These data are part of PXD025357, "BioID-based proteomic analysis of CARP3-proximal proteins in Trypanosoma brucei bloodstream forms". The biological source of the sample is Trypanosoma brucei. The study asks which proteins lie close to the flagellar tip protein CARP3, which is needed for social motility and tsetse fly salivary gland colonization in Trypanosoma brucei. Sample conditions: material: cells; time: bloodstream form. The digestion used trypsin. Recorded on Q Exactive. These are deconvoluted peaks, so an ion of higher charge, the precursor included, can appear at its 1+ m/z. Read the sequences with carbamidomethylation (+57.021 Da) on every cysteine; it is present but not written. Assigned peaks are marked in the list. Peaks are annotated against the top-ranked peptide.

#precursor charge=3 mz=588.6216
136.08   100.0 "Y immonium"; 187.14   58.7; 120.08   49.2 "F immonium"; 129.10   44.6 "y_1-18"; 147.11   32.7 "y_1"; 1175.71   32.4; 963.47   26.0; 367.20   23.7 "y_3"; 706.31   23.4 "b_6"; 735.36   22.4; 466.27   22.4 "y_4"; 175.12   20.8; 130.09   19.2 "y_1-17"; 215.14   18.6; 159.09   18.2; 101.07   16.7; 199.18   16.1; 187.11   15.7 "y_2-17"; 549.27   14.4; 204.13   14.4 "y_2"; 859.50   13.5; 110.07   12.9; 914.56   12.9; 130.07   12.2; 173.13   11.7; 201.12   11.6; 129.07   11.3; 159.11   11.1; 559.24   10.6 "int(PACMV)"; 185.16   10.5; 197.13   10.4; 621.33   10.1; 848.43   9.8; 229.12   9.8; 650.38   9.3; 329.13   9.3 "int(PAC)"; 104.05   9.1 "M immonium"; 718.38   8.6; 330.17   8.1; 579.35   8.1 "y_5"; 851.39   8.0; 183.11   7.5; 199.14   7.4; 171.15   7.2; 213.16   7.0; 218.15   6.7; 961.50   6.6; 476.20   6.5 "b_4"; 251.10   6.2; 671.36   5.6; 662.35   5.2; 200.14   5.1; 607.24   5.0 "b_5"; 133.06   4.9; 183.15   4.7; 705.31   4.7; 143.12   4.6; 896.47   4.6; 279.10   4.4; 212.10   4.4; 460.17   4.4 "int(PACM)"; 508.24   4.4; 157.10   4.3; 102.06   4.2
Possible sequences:
#1 FPACMVYSGTAIVYGK (0.99)
PTMs: only the fixed ones | Molecular formula: C81H122N18O22S2 | Precursor error: +0.4 ppm | Bond coverage: 8 of 15 | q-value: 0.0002 | Protein's organism: Trypanosoma brucei | Order taken from the database: F1-C4, Y7-A11